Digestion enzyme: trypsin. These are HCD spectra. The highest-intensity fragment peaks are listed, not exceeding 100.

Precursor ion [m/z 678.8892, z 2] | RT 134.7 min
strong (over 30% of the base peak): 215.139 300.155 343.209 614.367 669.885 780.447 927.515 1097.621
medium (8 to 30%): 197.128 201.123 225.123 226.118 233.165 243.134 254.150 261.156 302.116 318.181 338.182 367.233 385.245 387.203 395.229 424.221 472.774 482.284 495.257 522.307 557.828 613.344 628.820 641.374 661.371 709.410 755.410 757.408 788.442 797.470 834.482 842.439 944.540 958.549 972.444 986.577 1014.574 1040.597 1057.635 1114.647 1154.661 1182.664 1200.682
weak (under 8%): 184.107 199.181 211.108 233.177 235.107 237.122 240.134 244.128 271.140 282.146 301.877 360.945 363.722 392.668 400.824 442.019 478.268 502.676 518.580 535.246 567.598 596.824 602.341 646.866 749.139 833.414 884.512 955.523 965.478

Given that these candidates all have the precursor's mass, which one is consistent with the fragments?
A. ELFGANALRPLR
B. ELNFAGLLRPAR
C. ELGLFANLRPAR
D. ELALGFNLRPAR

ELGLFANLRPAR, candidate C. Matches (b and y ions) = 5 for A, 7 for B, 13 for C and 9 for D.

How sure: very strong
Ion assignments: a2 = 215.139, b2-H2O = 225.123, b2 = 243.134, b3-H2O = 282.146, b3 = 300.155, GLF internal = 318.181, y3 = 343.209, y6++ = 363.722, b4-H2O = 395.229, y8++ = 472.774, y4-NH3 = 482.284, y10++ = 557.828, y11++ = 614.367, prec-H2O++ = 669.885, y6-NH3 = 709.410, y7-NH3 = 780.447, y7 = 797.470, y8-NH3 = 927.515, y8 = 944.540, a9 = 986.577, b9 = 1014.574, y9-NH3 = 1040.597, y9 = 1057.635, y10-NH3 = 1097.621, y10 = 1114.647, a11 = 1154.661, b11 = 1182.664